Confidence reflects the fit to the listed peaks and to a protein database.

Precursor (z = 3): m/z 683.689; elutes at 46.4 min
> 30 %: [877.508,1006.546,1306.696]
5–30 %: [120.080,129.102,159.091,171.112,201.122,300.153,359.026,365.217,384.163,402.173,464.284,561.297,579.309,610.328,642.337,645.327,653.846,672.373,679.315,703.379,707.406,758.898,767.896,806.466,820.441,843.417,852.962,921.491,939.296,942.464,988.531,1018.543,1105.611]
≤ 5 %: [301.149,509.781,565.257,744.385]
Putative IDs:
1. ASWGIEVSNVEAVKDVFAK, 0.99
Mods: none
Formula: C93H145N23O29
Monoisotopic mass: 2048.0579 Da
Matched intensity: 82%
Bonds covered: 14 of 18
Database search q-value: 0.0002
Protein: MTHFR SAM-binding regulatory domain-containing protein (PPAR00522_LOCUS14581, A0A7S0YJX9)
Location: 417-435
Neutral mass: 2048.045 Da
Fragment annotation: imm(F) at 120.080, y(1)-18 at 129.102, imm(W) at 159.091, GI internal at 171.112, y(2)-17 at 201.122, GIE internal at 300.153, VSN internal at 301.149, y(3) at 365.217, b(4)-18 at 384.163, b(4) at 402.173, y(4) at 464.284, y(5)-18 at 561.297, y(5) at 579.309, y(11)^2+ at 610.328, y(12)-17^2+ at 645.327, y(12)^2+ at 653.846, y(13)^2+ at 703.379, y(6) at 707.406, y(14)-18^2+ at 758.898, y(14)^2+ at 767.896, y(7) at 806.466, y(16)^2+ at 852.962, y(8) at 877.508, y(9)-18 at 988.531, y(9) at 1006.546, y(10) at 1105.611, y(12) at 1306.696

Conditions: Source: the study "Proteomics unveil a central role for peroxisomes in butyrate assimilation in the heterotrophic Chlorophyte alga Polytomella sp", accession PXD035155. Species of origin: Polytomella sp. SAG 198.80. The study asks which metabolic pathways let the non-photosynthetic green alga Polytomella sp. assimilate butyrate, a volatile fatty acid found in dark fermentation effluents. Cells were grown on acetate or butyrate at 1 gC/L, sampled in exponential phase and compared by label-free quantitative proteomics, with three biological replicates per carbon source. Sample conditions: strain: SAG 198.80; material: cells; medium: HAP medium with acetate (1 gC/L); time: exponential growth phase. Digestion of the proteins employed trypsin. Instrument of acquisition: Q Exactive HF.